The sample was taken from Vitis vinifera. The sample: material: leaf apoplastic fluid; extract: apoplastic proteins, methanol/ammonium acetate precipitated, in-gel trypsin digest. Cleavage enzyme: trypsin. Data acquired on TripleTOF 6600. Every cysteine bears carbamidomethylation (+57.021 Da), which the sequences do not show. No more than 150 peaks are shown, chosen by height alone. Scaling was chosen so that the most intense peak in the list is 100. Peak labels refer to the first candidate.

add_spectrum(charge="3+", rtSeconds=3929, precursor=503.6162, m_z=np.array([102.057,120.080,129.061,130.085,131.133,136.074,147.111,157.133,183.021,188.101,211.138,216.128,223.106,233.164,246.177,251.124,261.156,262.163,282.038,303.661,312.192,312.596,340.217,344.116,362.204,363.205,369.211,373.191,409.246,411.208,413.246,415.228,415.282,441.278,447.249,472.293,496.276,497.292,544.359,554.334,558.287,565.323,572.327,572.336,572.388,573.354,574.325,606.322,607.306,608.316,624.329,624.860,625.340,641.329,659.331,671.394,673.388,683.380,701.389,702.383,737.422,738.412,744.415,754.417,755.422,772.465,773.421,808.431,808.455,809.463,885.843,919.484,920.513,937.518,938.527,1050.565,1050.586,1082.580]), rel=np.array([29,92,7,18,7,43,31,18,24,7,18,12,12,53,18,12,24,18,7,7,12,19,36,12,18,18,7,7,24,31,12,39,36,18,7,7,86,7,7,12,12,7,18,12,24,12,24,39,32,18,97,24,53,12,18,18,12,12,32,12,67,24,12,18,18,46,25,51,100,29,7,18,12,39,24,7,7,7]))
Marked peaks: 147.11 (y1 +K); 246.18 (y2 +V); 409.25 (y3 +Y); 496.28 (y4 +S); 624.33 (y5 +Q); 737.42 (y6 +L); 369.21 (y6^2); 808.46 (y7 +A); 937.52 (y8 +Q[+0.9840]); 1050.59 (y9 +L); 574.33 (y10^2 +P); 624.86 (y11^2 +T); 261.16 (b2 +FI); 362.20 (b3 +T); 572.34 (b5 +PL); 701.39 (b6 +Q[+0.9840]); 130.09 (y1-17); 606.32 (y5-18); 607.31 (y5-17); 303.66 (y5-18^2); 919.48 (y8-18); 565.32 (y10-18^2); 554.33 (b5-18); 683.38 (b6-18); 754.42 (b7-18); 755.42 (b7-17); 1082.58 (b10-18); 233.16 (a2); 673.39 (a6); 312.19 (ITP internal); 120.08 (immonium F); 136.07 (immonium Y); 608.32 (y5-17 M+1); 625.34 (y5 M+1); 702.38 (b6 M+1); 809.46 (y7 M+1); 938.53 (y8 M+1)
Best hit: FITPLQ[+0.9840]ALQSYVK
ID confidence: 0.99
Mods: deamidation on Q6
Theoretical neutral mass: 1507.8286 Da
Precursor mass error: -1.2 ppm
Share of listed intensity explained: 61%
Cleavages seen: 11 of 12
Order taken from the database: F1-I2